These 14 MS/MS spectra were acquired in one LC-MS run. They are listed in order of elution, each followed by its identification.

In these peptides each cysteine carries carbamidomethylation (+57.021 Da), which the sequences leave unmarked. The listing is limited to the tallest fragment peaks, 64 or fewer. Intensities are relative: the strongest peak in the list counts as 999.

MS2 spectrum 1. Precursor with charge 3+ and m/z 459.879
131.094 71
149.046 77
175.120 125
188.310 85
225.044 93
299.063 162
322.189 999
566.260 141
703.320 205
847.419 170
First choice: KNGLM[Oxidation]DHEDFR 90%
Monoisotopic mass: 1376.6143 Da
Matched intensity: 69%
Fragment assignments: 175.120: y1, 322.189: y2, 566.260: y4, 703.320: y5

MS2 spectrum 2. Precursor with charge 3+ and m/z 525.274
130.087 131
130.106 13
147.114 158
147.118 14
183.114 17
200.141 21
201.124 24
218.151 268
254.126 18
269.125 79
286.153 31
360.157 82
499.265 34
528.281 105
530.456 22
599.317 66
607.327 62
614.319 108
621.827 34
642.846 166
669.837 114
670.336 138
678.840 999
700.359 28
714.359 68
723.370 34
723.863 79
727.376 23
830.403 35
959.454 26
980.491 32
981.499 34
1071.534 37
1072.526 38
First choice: ERIEAQNRPFDAK 99%
Monoisotopic mass: 1572.8009 Da
Matched intensity: 77%
Fragment assignments: 130.087: y1-NH3, 147.114: y1, 200.141: y2-H2O, 201.124: y2-NH3, 218.151: y2, 269.125: b2-NH3, 286.153: b2, 360.157: int. PFD, 499.265: b8^2+, 528.281: b4, 599.317: b5, 669.837: b11-H2O^2+, 670.336: b11-H2O^2+ iso1, 678.840: b11^2+, 714.359: b12^2+, 727.376: b6, 980.491: b8-NH3, 981.499: b8-NH3 iso1

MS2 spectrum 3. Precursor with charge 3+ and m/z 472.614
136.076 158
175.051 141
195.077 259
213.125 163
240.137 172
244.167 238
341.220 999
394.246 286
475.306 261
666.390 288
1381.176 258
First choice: EAVPKKPEVPPPK 90%
Monoisotopic mass: 1414.8184 Da
Matched intensity: 47%
Fragment assignments: 244.167: y2, 341.220: y3, 666.390: y6

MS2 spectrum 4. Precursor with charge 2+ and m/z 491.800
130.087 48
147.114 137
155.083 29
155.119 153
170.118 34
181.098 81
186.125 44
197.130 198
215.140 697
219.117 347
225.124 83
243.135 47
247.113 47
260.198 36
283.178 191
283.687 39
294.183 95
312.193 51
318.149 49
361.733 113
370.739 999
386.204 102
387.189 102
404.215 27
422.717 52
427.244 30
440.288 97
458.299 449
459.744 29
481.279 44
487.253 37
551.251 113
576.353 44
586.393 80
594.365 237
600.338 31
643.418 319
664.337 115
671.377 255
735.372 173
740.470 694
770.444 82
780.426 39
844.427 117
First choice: ELPGKPTIK 99%
Monoisotopic mass: 981.5859 Da
Matched intensity: 65%
Fragment assignments: 130.087: y1-NH3, 147.114: y1, 155.083: int. PG, 186.125: int. GK, 215.140: a2, 225.124: b2-H2O, 243.135: b2, 260.198: y2, 283.178: int. PGK, 312.193: a3, 361.733: y7-H2O^2+, 370.739: y7^2+, 440.288: y4-H2O, 458.299: y4, 481.279: int. PGKPT, 586.393: y5, 594.365: int. PGKPTI, 643.418: y6, 740.470: y7
Looks chimeric with: M[Oxidation]VALM[Oxidation]QEK/2 at m/z 491.24, with 247.113: b2, 318.149: b3, 404.215: y3, 551.251: y4, 664.337: y5, 735.372: y6

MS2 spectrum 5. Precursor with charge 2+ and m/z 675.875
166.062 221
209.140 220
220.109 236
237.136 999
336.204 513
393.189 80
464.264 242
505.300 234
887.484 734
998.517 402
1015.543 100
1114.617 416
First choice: VHVQPAVDTSGIK 90%
Monoisotopic mass: 1349.7303 Da
Matched intensity: 88%
Fragment assignments: 209.140: a2, 237.136: b2, 336.204: b3, 464.264: b4, 505.300: y5, 887.484: y9, 998.517: y10-NH3, 1015.543: y10, 1114.617: y11

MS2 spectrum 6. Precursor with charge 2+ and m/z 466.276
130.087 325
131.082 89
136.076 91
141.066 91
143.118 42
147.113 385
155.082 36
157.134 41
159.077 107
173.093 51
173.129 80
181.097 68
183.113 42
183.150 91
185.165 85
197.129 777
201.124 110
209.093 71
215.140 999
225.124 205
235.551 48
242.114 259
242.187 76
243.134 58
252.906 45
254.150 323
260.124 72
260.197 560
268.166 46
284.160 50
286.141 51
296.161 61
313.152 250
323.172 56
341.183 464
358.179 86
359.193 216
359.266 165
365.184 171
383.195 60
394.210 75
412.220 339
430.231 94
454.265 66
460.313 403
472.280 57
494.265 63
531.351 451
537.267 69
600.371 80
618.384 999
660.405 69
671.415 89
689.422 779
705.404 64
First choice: ELASATVIK 99%
Monoisotopic mass: 930.5386 Da
Matched intensity: 65%
Fragment assignments: 130.087: y1-NH3, 131.082: int. AS-CO, 141.066: int. AS-H2O, 147.113: y1, 155.082: int. AT-H2O, 159.077: int. AS, 173.093: int. AT, 173.129: int. TV-CO, 183.113: int. TV-H2O, 201.124: int. TV, 215.140: a2, 225.124: b2-H2O, 242.114: int. SAT-H2O, 242.187: y2-H2O, 243.134: b2, 260.124: int. SAT, 260.197: y2, 296.161: b3-H2O, 359.193: int. SATV, 359.266: y3, 383.195: b4-H2O, 460.313: y4, 531.351: y5, 600.371: y6-H2O, 618.384: y6, 671.415: y7-H2O, 689.422: y7

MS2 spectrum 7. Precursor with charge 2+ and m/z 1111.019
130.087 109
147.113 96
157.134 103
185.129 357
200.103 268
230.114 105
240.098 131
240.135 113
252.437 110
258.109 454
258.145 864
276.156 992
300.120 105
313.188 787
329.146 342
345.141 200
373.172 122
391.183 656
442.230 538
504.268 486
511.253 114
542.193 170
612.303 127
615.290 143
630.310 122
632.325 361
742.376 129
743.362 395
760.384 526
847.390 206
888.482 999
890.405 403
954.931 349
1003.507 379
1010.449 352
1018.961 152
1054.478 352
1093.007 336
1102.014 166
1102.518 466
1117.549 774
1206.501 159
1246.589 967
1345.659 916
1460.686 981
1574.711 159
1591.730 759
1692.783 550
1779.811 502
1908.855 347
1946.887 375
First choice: LAQESTMDVENDKQQLDEK 99%
Monoisotopic mass: 2220.0216 Da
Matched intensity: 89%
Fragment assignments: 130.087: y1-NH3, 147.113: y1, 157.134: a2, 185.129: b2, 200.103: int. AQ, 230.114: int. QE-CO, 240.098: int. QE-H2O, 258.109: int. QE, 258.145: y2-H2O, 276.156: y2, 313.188: b3, 329.146: int. AQE, 345.141: int. QES, 373.172: y3-H2O, 391.183: y3, 442.230: b4, 504.268: y4, 511.253: b5-H2O, 612.303: b6-H2O, 630.310: b6, 632.325: y5, 742.376: y6-H2O, 743.362: y6-NH3, 760.384: y6, 888.482: y7, 890.405: y15^2+, 954.931: y16^2+, 1003.507: y8, 1010.449: y17-NH3^2+, 1018.961: y17^2+, 1054.478: y18^2+, 1102.014: prec-H2O^2+, 1117.549: y9, 1246.589: y10, 1345.659: y11, 1460.686: y12, 1574.711: y13-NH3, 1591.730: y13, 1692.783: y14, 1779.811: y15, 1908.855: y16

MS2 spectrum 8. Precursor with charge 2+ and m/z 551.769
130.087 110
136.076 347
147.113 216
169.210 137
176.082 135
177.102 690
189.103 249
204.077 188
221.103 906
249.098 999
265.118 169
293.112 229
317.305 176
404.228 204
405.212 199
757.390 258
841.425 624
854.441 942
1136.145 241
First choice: [Gln->pyro-Glu]-QHPSTFQFK 90%
Monoisotopic mass: 1101.5243 Da
Matched intensity: 55%
Fragment assignments: 130.087: y1-NH3, 147.113: y1, 221.103: a2, 249.098: b2, 404.228: y3-H2O, 405.212: y3-NH3, 757.390: y6, 854.441: y7

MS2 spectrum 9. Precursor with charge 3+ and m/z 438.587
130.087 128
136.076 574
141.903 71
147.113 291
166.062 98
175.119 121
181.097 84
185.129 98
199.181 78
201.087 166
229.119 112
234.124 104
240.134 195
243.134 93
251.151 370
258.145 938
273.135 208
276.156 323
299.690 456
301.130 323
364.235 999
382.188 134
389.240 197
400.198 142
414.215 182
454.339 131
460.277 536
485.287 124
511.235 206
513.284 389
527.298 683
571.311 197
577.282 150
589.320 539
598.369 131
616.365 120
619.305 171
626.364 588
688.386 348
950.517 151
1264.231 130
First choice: IIHYVVEALEK 90% or IHIYVVEALEK 10%
Monoisotopic mass: 1312.7391 Da
Matched intensity: 79%
Fragment assignments under the best match: 130.087: y1-NH3, 136.076: imm Y, 147.113: y1, 185.129: int. AL, 199.181: a2, 201.087: int. EA, 229.119: int. VE, 243.134: int. LE, 251.151: int. IH, 258.145: y2-H2O, 273.135: int. HY-CO, 276.156: y2, 301.130: int. HY, 364.235: b3, 389.240: y3, 400.198: int. HYV, 414.215: int. IHY, 460.277: y4, 513.284: int. IHYV, 527.298: b4, 571.311: y5-H2O, 589.320: y5, 598.369: a5, 626.364: b5, 688.386: y6, 950.517: y8

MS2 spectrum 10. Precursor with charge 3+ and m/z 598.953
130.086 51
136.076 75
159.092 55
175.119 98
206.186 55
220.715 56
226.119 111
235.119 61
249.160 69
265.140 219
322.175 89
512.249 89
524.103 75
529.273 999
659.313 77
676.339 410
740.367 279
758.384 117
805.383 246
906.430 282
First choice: TNKWEVMTEFPQER 99%
Monoisotopic mass: 1793.8407 Da
Matched intensity: 85%
Fragment assignments: 159.092: imm W, 175.119: y1, 226.119: int. PQ, 265.140: y4^2+, 512.249: y4-NH3, 529.273: y4, 659.313: b5, 676.339: y5, 740.367: b6-H2O, 758.384: b6, 805.383: y6, 906.430: y7

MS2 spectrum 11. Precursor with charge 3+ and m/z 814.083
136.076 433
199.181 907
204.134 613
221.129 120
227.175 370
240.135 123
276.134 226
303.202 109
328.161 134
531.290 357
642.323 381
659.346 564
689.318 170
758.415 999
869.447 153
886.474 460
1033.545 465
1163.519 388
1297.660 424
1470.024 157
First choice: ILSVEKEDAGTYTFQVQNNVGK 90%
Monoisotopic mass: 2439.2282 Da
Matched intensity: 87%
Fragment assignments: 136.076: imm Y, 199.181: a2, 204.134: y2, 227.175: b2, 276.134: int. FQ, 303.202: y3, 328.161: int. NNV, 531.290: y5, 642.323: y6-NH3, 659.346: y6, 758.415: y7, 869.447: y8-NH3, 886.474: y8, 1033.545: y9, 1297.660: y11

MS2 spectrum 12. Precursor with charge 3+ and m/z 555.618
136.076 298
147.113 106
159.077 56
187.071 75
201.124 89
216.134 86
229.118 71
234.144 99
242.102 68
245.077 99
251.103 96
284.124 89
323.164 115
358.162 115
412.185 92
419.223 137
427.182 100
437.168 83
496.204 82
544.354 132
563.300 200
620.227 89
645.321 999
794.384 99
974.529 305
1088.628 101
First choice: IDELSLYSVPEGQSK 90%
Monoisotopic mass: 1663.8305 Da
Matched intensity: 68%
Fragment assignments: 136.076: imm Y, 147.113: y1, 159.077: int. EG-CO, 187.071: int. EG, 201.124: a2, 216.134: y2-H2O, 229.118: b2, 234.144: y2, 245.077: int. DE, 251.103: int. YS, 284.124: int. PEG, 323.164: y6^2+, 358.162: b3, 412.185: int. PEGQ, 419.223: y4, 645.321: y6

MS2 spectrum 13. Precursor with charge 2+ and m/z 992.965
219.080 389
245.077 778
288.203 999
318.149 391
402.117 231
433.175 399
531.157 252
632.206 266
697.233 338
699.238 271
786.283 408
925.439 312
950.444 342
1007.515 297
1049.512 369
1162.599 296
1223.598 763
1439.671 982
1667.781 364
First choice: M[Oxidation]AVDISESEAIESGFDIR 90%
Monoisotopic mass: 1983.9095 Da
Matched intensity: 54%
Fragment assignments: 219.080: b2, 288.203: y2, 318.149: b3, 433.175: b4, 1007.515: y9, 1223.598: y11, 1439.671: y13, 1667.781: y15

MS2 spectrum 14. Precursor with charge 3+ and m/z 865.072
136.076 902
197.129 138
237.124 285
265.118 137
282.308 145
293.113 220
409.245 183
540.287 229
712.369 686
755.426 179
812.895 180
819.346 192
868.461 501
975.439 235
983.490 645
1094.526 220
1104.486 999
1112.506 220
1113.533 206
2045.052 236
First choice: [Gln->pyro-Glu]-QLENSEKYEITYEDGVATMYVK 90%
Monoisotopic mass: 2592.1942 Da
Matched intensity: 80%
Fragment assignments: 136.076: imm Y, 197.129: a2, 237.124: int. TY-CO, 265.118: int. TY, 293.113: int. YE, 409.245: y3, 540.287: y4, 712.369: y6, 868.461: y8, 975.439: b8, 983.490: y9, 1094.526: y10-H2O, 1104.486: b9

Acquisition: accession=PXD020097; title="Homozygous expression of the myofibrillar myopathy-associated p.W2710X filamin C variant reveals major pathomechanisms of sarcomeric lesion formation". The sample derives from Mus musculus. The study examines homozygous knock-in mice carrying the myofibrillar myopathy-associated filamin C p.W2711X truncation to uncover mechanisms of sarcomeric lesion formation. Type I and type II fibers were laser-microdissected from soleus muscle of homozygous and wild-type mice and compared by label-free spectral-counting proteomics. Conditions of this sample: material: soleus muscle fiber sarcoplasm, laser-microdissected; extract: tryptic digest. Digestion of the proteins employed trypsin. Spectra from Q Exactive.